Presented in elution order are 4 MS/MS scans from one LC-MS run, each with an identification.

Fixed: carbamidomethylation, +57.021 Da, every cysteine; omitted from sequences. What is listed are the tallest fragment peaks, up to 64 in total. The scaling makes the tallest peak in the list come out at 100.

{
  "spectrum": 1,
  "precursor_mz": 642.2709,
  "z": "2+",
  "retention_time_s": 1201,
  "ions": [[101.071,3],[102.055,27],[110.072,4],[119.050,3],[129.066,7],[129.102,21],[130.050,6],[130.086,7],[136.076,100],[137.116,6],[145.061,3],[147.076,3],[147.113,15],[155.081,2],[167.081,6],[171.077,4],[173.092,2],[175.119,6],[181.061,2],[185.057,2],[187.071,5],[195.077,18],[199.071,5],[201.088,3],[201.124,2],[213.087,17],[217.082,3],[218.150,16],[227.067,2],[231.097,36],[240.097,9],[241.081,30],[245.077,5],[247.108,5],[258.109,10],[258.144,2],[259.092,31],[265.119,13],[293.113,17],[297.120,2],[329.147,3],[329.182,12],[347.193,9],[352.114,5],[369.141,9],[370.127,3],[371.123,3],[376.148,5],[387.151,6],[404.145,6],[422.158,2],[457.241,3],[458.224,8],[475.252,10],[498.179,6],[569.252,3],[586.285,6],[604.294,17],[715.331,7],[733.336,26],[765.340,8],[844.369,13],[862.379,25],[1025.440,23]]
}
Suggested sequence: EQ(deam)YEEEQEAK
Assignment confidence: 99%
Chemical formula: C53H78N12O25; Mass error: +5.6 ppm
Ions assigned:
- 101.071: immonium Q
- 102.055: a1
- 129.102: y1-H2O
- 130.086: y1-NH3
- 136.076: immonium Y
- 147.113: y1
- 173.092: EA-CO internal
- 201.088: EA internal
- 201.124: y2-NH3
- 218.150: y2
- 231.097: a2
- 240.097: EQ-H2O internal
- 241.081: b2-H2O
- 258.109: EQ internal
- 259.092: b2
- 265.119: Q(deam)Y-CO internal
- 293.113: Q(deam)Y internal
- 329.147: QEA internal
- 329.182: y3-H2O
- 347.193: y3
- 369.141: EEQ-H2O internal
- 387.151: EEQ internal
- 404.145: b3-H2O
- 422.158: b3
- 457.241: y4-H2O
- 458.224: y4-NH3
- 475.252: y4
- 586.285: y5-H2O
- 604.294: y5
- 715.331: y6-H2O
- 733.336: y6
- 844.369: y7-H2O
- 862.379: y7
- 1025.440: y8

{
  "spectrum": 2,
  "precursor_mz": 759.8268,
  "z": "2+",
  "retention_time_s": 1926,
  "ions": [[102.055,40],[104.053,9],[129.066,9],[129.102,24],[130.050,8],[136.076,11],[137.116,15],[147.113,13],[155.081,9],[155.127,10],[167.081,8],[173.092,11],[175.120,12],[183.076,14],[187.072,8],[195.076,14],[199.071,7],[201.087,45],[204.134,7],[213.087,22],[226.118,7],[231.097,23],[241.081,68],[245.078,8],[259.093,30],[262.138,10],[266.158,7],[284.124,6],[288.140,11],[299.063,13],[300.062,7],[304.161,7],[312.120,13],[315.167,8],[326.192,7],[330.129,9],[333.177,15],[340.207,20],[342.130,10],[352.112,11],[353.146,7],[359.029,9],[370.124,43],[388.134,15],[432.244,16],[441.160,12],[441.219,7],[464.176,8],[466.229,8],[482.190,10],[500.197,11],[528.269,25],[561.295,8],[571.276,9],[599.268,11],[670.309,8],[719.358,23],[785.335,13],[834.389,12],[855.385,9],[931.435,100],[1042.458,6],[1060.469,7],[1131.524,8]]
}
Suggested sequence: EEQ(deam)AEPDGTEVADK
Assignment confidence: 99%
Chemical formula: C61H95N15O30; Mass error: +1.4 ppm
Ions assigned:
- 102.055: a1
- 129.102: y1-H2O
- 147.113: y1
- 173.092: Q(deam)A-CO internal
- 187.072: AD internal
- 201.087: Q(deam)A internal
- 213.087: PD internal
- 231.097: a2
- 241.081: b2-H2O
- 259.093: b2
- 262.138: y2
- 312.120: EQ(deam)A-H2O internal
- 315.167: y3-H2O
- 330.129: EQ(deam)A internal
- 333.177: y3
- 342.130: EPD internal
- 370.124: b3-H2O
- 388.134: b3
- 432.244: y4
- 441.160: b4-H2O
- 466.229: y9 2+
- 500.197: PDGTE internal
- 561.295: y5
- 599.268: PDGTEV internal
- 719.358: y7
- 834.389: y8
- 931.435: y9
- 1042.458: y10-H2O
- 1060.469: y10
- 1131.524: y11

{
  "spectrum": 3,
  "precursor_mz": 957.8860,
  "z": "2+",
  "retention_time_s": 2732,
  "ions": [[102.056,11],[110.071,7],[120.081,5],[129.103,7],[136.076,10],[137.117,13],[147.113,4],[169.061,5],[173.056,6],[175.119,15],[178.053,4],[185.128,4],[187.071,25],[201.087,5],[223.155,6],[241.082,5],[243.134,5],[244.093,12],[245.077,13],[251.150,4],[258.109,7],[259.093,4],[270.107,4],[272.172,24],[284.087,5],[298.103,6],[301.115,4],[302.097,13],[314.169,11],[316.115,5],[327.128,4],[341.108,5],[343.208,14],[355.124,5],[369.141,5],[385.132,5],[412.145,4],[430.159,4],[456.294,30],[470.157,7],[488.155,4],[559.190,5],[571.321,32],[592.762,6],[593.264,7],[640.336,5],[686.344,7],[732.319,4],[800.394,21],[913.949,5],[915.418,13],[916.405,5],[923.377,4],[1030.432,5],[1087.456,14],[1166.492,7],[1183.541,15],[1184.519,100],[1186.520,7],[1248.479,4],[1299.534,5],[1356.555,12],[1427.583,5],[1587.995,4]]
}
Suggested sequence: GDEGEAGDPGDDNN(deam)DIAPR
Assignment confidence: 98%
Chemical formula: C74H111N23O37; Mass error: +3.3 ppm; Taxon: Homo sapiens
Ions assigned:
- 102.056: immonium E
- 169.061: EG-H2O internal
- 173.056: b2
- 175.119: y1
- 185.128: IA internal
- 187.071: EG internal
- 201.087: EA internal
- 244.093: AGD internal
- 245.077: DE internal
- 258.109: GEA internal
- 270.107: GDP internal
- 272.172: y2
- 284.087: b3-H2O
- 298.103: EGE-H2O internal
- 302.097: b3
- 316.115: EGE internal
- 327.128: GDPG internal
- 341.108: b4-H2O
- 343.208: y3
- 385.132: DPGD internal
- 456.294: y4
- 470.157: b5-H2O
- 488.155: b5
- 559.190: b6
- 571.321: y5
- 592.762: y11 2+
- 593.264: y11 2+ M+1
- 686.344: y6
- 800.394: y7
- 915.418: y8
- 1030.432: y9
- 1087.456: y10
- 1166.492: y11-H2O
- 1184.519: y11
- 1299.534: y12
- 1356.555: y13
- 1427.583: y14

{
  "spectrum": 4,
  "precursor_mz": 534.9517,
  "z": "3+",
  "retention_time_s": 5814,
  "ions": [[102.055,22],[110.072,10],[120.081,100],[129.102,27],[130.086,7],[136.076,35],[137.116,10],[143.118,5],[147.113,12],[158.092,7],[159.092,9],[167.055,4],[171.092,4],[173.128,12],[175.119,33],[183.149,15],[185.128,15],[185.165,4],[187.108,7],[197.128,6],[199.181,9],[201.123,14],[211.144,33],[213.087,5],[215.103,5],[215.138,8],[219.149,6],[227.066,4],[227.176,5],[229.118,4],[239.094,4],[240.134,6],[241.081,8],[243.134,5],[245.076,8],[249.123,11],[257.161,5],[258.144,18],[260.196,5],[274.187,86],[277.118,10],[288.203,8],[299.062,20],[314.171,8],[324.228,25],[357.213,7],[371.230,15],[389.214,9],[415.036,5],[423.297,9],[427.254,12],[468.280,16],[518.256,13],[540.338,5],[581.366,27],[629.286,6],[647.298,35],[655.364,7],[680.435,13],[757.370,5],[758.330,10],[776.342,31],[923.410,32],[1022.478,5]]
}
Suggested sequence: KEPLIVFEEEDVR
Assignment confidence: 99%
Chemical formula: C72H115N17O24; Mass error: +2.0 ppm; Taxon: Homo sapiens
Ions assigned:
- 102.055: immonium E
- 120.081: immonium F
- 158.092: y1-NH3
- 175.119: y1
- 183.149: PL-CO internal
- 187.108: DV-CO internal
- 199.181: LI-CO internal
- 211.144: PL internal
- 215.103: DV internal
- 227.066: ED-H2O internal
- 227.176: LI internal
- 240.134: b2-H2O
- 245.076: ED internal
- 249.123: FE-CO internal
- 257.161: y2-NH3
- 258.144: b2
- 274.187: y2
- 277.118: FE internal
- 324.228: PLI internal
- 389.214: y3
- 423.297: PLIV internal
- 468.280: b4
- 518.256: y4
- 581.366: b5
- 629.286: y5-H2O
- 647.298: y5
- 680.435: b6
- 758.330: y6-H2O
- 776.342: y6
- 923.410: y7
- 1022.478: y8

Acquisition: Organism of origin: Homo sapiens. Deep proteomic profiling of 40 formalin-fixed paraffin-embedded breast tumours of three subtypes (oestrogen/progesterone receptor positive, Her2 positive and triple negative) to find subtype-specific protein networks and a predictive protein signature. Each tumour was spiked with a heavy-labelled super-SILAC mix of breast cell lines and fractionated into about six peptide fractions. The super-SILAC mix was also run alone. Conditions of this sample: material: breast tumour tissue (FFPE) spiked with super-SILAC mix. Enzyme: trypsin. Fragment ions were generated by HCD.